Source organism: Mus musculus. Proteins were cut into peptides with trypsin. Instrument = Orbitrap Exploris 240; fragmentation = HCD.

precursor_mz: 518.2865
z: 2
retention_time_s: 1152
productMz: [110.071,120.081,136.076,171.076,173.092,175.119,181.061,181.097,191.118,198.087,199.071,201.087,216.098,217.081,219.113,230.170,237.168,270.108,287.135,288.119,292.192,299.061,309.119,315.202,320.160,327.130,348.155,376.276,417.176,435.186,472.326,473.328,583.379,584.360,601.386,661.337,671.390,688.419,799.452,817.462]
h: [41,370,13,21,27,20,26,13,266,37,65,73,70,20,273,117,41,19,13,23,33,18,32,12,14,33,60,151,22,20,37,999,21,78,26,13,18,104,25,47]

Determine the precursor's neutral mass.
Take the m/z, subtract 1.00728, multiply what remains by 2, and you get 1034.558 Da.

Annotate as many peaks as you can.
376.276 y1, 473.328 y2, 601.386 y3, 688.419 y4, 817.462 y5, 219.113 b2, 348.155 b3, 435.186 b4, 583.379 y3-H2O, 584.360 y3-NH3, 671.390 y4-NH3, 799.452 y5-H2O, 417.176 b4-H2O, 191.118 a2, 320.160 a3, 173.092 AE-CO internal, 198.087 SQ-H2O internal, 199.071 ES-H2O internal, 201.087 AE internal, 216.098 SQ internal, 217.081 ES internal, 270.108 AES-H2O internal, 288.119 AES internal, 120.081 imm F, 230.170 cleaved tag

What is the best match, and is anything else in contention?
FAESQPK[TMT6plex] [99%]

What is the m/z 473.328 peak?
The m/z 473.328 peak is y2, meaning the last 2 residues (PK), charge 1+.